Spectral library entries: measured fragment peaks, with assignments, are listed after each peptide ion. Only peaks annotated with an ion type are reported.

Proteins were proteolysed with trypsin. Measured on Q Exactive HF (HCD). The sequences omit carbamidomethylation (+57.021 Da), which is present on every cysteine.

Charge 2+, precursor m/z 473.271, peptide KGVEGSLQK
-----
> <101.071, 11> [imm Q]
> <101.108, 4> [a(1)]
> <129.102, 100> [y(1)-H2O]
> <130.086, 30> [y(1)-NH3]
> <147.113, 45> [y(1)]
> <169.097, 8> [b(2)-NH3]
> <186.123, 5> [b(2)]
> <257.160, 10> [y(2)-H2O]
> <258.144, 17> [y(2)-NH3]
> <267.181, 4> [b(3)-H2O]
> <275.171, 12> [y(2)]
> <285.192, 5> [b(3)]
> <388.254, 6> [y(3)]
> <414.233, 3> [b(4)]
> <464.758, 20> [precursor-NH3(2+)]
> <515.284, 3> [y(5)-NH3]
> <532.308, 15> [y(5)]
> <540.277, 4> [b(6)-H2O]
> <558.288, 13> [b(6)]
> <643.377, 7> [a(7)]
> <653.363, 9> [b(7)-H2O]
> <661.350, 16> [y(6)]
> <671.374, 19> [b(7)]
> <760.419, 12> [y(7)]
> <781.418, 4> [b(8)-H2O]
> <782.402, 5> [b(8)-NH3]
> <799.430, 15> [b(8)]
> <800.418, 11> [y(8)-NH3]
> <817.441, 53> [y(8)]
-----
How sure: very strong